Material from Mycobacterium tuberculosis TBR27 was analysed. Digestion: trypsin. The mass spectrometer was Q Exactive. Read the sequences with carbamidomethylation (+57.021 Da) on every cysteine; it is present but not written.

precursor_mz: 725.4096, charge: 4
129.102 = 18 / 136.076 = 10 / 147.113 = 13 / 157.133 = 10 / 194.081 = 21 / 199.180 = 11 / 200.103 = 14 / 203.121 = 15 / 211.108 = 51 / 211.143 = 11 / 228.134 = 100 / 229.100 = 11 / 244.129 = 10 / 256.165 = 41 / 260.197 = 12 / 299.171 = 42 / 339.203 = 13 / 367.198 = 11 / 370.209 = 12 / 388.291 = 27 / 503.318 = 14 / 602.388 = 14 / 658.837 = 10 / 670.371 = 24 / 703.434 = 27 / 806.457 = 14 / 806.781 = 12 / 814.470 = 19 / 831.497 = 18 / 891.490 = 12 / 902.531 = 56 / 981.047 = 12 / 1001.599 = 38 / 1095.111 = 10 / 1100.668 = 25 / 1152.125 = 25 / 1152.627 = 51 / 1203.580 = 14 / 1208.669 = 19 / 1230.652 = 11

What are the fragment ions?
y1 +K (147.113) | y2 +L (260.197) | y3 +K (388.291) | y4 +D (503.318) | y5 +V (602.388) | y6 +T (703.434) | y7 +Q (831.497) | y8 +A (902.531) | y9 +V (1001.599) | y10 +V (1100.668) | y17++ (981.047) | y19++ +DL (1095.111) | y20++ +N (1152.125) | y21++ +I (1208.669) | b2 +VQ (228.134) | b3 +A (299.171) | b4 +A (370.209) | y1-H2O (129.102) | y7-NH3 (814.470) | b2-NH3 (211.108) | int. QA (200.103) | int. PM (229.100) | int. DK (244.129) | int. AAI (256.165) | imm. Y (136.076) | y20++ isotope (1152.627)

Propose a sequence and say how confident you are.
VQAAIINDLAERYPMIVVAQTVDKLK - 0.99

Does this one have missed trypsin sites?
2 altogether: after R12 and K24.

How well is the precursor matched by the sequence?
The calculated m/z comes out at 725.4085, for an error of +1.5 ppm.

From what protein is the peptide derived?
DNA-directed RNA polymerase subunit beta' (rpoC, P9WGY7), residues 692 to 717.

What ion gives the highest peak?
The signal at m/z 228.134 is annotated b2: the first 2 residues (VQ), charge 1+.